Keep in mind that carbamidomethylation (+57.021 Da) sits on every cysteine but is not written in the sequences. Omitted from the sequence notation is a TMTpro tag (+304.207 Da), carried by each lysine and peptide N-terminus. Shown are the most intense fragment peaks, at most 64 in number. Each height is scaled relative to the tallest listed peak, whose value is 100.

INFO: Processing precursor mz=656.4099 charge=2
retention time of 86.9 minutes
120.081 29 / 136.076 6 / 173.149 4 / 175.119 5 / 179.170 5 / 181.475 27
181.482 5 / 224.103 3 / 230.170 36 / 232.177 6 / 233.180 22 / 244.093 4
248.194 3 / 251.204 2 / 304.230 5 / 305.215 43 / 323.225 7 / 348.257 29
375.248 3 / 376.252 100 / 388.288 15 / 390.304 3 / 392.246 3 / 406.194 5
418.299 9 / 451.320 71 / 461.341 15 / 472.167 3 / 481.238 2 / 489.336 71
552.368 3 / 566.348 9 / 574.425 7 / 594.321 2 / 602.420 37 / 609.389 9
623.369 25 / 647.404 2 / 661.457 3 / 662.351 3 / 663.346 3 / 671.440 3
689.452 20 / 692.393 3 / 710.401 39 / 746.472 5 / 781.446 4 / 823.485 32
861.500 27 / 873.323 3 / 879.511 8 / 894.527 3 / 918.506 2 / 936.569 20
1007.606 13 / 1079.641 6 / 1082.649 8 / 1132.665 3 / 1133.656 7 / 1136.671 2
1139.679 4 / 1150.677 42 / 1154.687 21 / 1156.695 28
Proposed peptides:
1. IALSGDK - possible, 45%
2. ILASGDK - unlikely, 25%
3. something unlisted - unlikely, 30%
Observed mass: 1310.805 Da
Assignments, taking the likeliest candidate:
120.081 29 unassigned / 136.076 6 unassigned / 173.149 4 unassigned / 175.119 5 unassigned / 179.170 5 unassigned / 181.475 27 unassigned
181.482 5 unassigned / 224.103 3 unassigned / 230.170 36 unassigned / 232.177 6 unassigned / 233.180 22 unassigned / 244.093 4 unassigned
248.194 3 unassigned / 251.204 2 unassigned / 304.230 5 unassigned / 305.215 43 intact tag / 323.225 7 unassigned / 348.257 29 unassigned
375.248 3 unassigned / 376.252 100 unassigned / 388.288 15 unassigned / 390.304 3 a1 / 392.246 3 unassigned / 406.194 5 unassigned
418.299 9 b1 / 451.320 71 y1 / 461.341 15 a2 / 472.167 3 unassigned / 481.238 2 unassigned / 489.336 71 b2
552.368 3 unassigned / 566.348 9 y2 / 574.425 7 a3 / 594.321 2 unassigned / 602.420 37 b3 / 609.389 9 unassigned
623.369 25 y3 / 647.404 2 precursor-H2O²⁺ / 661.457 3 a4 / 662.351 3 unassigned / 663.346 3 unassigned / 671.440 3 b4-H2O
689.452 20 b4 / 692.393 3 y4-H2O / 710.401 39 y4 / 746.472 5 b5 / 781.446 4 unassigned / 823.485 32 y5
861.500 27 b6 / 873.323 3 unassigned / 879.511 8 unassigned / 894.527 3 y6 / 918.506 2 unassigned / 936.569 20 unassigned
1007.606 13 unassigned / 1079.641 6 unassigned / 1082.649 8 unassigned / 1132.665 3 unassigned / 1133.656 7 unassigned / 1136.671 2 unassigned
1139.679 4 unassigned / 1150.677 42 unassigned / 1154.687 21 unassigned / 1156.695 28 unassigned

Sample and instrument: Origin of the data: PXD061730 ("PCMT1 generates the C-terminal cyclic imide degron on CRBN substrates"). Species listed for the study: Homo sapiens and Mus musculus. Conditions of this sample: run type: fraction series; material: hippocampus; tmt channels: wild type and Crbn knockout mice (4 each); fraction: 14. The enzyme used for digestion was trypsin. The spectra come from Orbitrap Eclipse, and fragmentation was by HCD.